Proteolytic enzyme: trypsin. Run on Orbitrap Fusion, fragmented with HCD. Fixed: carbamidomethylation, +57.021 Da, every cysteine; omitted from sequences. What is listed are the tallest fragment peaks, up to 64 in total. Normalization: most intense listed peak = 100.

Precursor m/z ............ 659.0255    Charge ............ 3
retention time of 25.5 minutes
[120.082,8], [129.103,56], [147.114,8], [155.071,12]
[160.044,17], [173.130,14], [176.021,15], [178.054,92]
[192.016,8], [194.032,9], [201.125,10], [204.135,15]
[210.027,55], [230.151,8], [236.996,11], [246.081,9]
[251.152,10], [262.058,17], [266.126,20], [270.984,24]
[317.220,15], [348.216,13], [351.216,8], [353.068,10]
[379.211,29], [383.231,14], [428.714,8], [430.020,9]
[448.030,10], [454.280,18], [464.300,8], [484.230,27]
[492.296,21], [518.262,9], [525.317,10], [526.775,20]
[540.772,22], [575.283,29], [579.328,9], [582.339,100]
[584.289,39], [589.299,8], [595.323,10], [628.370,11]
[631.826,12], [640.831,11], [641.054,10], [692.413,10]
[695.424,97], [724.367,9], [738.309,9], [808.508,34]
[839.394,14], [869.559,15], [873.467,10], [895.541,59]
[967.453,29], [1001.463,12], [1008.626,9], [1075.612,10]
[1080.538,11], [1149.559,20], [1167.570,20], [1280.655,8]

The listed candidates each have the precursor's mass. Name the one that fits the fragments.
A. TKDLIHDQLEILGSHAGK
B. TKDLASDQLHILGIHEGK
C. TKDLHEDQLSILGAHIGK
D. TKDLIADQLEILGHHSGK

The peptide is TKDLHEDQLSILGAHIGK (C). A count of matched b and y ions gives 4 for A, 4 for B, 24 for C and 5 for D.

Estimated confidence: confident, 99%
Ion assignments: y(1)-18 = 129.103; y(1) = 147.114; internal LS-28 = 173.130; internal LS = 201.125; y(2) = 204.135; b(2) = 230.151; internal LH = 251.152; internal GAH = 266.126; y(3) = 317.220; y(7)(2+) = 348.216; internal LGAH = 379.211; y(4) = 454.280; b(8)(2+) = 484.230; y(5) = 525.317; b(9)(2+) = 540.772; b(10)-18(2+) = 575.283; y(6) = 582.339; b(10)(2+) = 584.289; b(5) = 595.323; b(11)-18(2+) = 631.826; b(11)(2+) = 640.831; y(7) = 695.424; b(6) = 724.367; y(8) = 808.508; b(7) = 839.394; y(16)(2+) = 873.467; y(9) = 895.541; b(8) = 967.453; y(10) = 1008.626; b(9) = 1080.538; b(10)-18 = 1149.559; b(10) = 1167.570; b(11) = 1280.655